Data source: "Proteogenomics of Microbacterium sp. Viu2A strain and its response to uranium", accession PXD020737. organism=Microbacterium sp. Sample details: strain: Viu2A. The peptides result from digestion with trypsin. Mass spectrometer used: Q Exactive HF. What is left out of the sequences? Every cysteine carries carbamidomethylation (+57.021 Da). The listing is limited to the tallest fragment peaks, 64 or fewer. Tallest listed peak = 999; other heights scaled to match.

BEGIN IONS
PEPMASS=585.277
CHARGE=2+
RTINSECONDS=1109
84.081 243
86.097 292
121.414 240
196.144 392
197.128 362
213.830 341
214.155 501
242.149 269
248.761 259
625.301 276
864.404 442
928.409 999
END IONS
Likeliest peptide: QLSTDTTM(+15.99)TR [0.60]
Measured neutral mass: 1168.539 Da
Peaks accounted for:
86.10: L/I immonium
214.16: a2
242.15: b2
625.30: y5
864.40: y8-64
928.41: y8